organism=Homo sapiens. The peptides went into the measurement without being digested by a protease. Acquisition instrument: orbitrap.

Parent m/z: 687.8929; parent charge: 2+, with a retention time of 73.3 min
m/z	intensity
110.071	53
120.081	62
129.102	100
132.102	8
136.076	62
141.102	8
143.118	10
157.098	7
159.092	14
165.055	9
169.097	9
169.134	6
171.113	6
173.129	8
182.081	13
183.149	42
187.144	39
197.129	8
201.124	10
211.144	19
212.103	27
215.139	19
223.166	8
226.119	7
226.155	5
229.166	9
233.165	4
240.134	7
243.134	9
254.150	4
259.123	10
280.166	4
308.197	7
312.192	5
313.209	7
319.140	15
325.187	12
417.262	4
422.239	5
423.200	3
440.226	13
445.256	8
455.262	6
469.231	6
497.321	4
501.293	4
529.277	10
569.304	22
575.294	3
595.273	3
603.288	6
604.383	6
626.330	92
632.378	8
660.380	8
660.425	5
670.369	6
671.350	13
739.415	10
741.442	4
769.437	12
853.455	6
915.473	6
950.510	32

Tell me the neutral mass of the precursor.
The value is 1373.771 Da, the product of (m/z − 1.00728) and 2.

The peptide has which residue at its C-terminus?
It is tyrosine (Y).

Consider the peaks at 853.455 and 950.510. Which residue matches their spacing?
Measured gap 97.055 versus residue mass 97.053: a match to proline (P).

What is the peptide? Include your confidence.
TLPLPNLPPLHY
Probability: 99%
Other possibilities: none close

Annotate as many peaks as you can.
| m/z | ion |
|---|---|
| 110.07 | imm. H |
| 136.08 | imm. Y |
| 182.08 | y1 |
| 187.14 | a2 |
| 197.13 | b2-H2O |
| 215.14 | b2 |
| 308.20 | internal-PLP |
| 312.19 | b3 |
| 319.14 | y2 |
| 325.19 | internal-LPN |
| 422.24 | internal-PLPN |
| 445.26 | internal-PPLH |
| 529.28 | y4 |
| 626.33 | y5 |
| 632.38 | internal-PLPNLP |
| 739.42 | y6 |
| 853.46 | y7 |
| 950.51 | y8 |

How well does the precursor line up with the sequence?
That is an error of +0.4 ppm, since the calculated m/z is 687.8926.

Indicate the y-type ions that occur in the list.
y1, y2, y4, y5, y6, y7 and y8.

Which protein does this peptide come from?
5-azacytidine-induced protein 2 (AZI2, Q9H6S1), residues 369 to 380.